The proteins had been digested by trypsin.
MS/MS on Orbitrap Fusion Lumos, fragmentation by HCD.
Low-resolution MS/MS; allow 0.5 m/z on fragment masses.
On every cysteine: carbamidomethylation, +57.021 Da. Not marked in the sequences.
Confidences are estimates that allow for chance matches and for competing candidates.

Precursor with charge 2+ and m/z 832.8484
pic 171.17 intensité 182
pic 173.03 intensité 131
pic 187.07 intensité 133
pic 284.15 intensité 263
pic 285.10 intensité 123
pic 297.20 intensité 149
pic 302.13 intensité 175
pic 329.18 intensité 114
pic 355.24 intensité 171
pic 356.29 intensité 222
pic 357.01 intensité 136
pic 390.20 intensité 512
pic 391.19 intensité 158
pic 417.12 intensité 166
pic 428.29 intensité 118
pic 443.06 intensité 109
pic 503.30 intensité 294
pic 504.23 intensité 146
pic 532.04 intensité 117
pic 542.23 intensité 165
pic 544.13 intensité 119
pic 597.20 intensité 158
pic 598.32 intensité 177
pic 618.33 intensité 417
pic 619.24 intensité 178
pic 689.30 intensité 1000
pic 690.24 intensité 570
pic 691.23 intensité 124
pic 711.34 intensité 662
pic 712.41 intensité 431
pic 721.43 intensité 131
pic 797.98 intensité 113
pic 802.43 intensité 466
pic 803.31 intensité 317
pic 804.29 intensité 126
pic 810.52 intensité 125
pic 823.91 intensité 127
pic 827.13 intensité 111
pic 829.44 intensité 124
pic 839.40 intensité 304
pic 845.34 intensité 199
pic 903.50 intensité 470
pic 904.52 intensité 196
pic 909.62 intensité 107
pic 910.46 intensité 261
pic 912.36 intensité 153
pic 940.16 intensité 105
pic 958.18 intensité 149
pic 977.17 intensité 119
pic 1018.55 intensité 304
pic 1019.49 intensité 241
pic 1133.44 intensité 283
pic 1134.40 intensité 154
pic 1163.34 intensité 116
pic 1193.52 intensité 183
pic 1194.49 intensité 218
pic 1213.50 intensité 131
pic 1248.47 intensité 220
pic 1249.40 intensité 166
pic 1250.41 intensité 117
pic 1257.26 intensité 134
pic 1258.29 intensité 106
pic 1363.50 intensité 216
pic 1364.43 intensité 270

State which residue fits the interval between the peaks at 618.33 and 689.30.
They sit 70.97 apart, and that matches alanine (A) (residue mass 71.04).

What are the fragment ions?
- y3 +TNR, 390.20
- y4 +I, 503.30
- y5 +D, 618.33
- y6 +A, 689.30
- y7 +I, 802.43
- y8 +T, 903.50
- y9 +D, 1018.55
- y10 +D, 1133.44
- y11 +D, 1248.47
- y12 +D, 1363.50
- b2 +DG, 173.03
- b3 +E, 302.13
- b4 +D, 417.12
- b5 +D, 532.04
- b3-H2O, 284.15
- precursor-H2O^2, 823.91
- y3 iso1, 391.19
- y5 iso1, 619.24
- y6 iso1, 690.24
- y8 iso1, 904.52
- y9 iso1, 1019.49
- y10 iso1, 1134.40
- y11 iso1, 1249.40

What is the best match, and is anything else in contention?
DGEDDDDTIADITNR
Conf.: high

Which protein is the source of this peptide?
Scinderin (A0A8D0N471), residues 32 to 46; it is shared, with other genes numbering 1.

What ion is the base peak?
The ion at m/z 689.30 is y6, corresponding to the last 6 residues (ADITNR), charge 1+.